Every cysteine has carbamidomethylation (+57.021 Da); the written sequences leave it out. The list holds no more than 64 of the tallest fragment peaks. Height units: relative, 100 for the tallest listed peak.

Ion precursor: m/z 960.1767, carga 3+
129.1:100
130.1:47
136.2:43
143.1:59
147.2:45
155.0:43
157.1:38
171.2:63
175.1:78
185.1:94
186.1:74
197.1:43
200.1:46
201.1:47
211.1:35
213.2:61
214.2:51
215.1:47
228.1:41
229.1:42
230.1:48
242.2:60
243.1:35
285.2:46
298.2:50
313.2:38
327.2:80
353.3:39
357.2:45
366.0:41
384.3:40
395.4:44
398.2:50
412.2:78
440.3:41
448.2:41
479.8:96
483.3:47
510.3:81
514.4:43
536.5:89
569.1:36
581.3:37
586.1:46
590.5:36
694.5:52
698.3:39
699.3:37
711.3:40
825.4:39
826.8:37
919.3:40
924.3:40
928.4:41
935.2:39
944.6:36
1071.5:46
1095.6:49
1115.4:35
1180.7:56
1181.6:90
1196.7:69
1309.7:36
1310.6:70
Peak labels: 147.2 -> y1+, 510.3 -> y4+, 581.3 -> y5+, 694.5 -> y6+, 1095.6 -> y10+, 1196.7 -> y11+, 1309.7 -> y12+, 201.1 -> b2+, 479.8 -> b9++, 1071.5 -> b10+, 536.5 -> b10++, 586.1 -> b11++, 129.1 -> y1-H2O+, 242.2 -> y2-H2O+, 230.1 -> a3+
Possible peptides:
1. AEGKNTDIEIVAVNDLTDNATLAHLLK - secure
Molecular formula: C124H208N34O44; Calculated mass: 2877.5084 Da; Mass error: -0.0 ppm; Bonds covered: 11 of 26; Protein match: Glyceraldehyde-3-phosphate dehydrogenase (gapA, A0QWW2); Species: Mycolicibacterium smegmatis; Measured neutral mass: 2877.508 Da

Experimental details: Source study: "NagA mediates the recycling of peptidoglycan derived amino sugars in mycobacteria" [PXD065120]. The analysed material came from Mycolicibacterium smegmatis. Recorded for this sample: material: whole cells; medium: Middlebrook 7H9; time: mid-exponential phase (OD600 0.8); genotype: wild type. Proteolysis: trypsin. Acquisition was done on Orbitrap Fusion. Fragment tolerance: 0.5 m/z.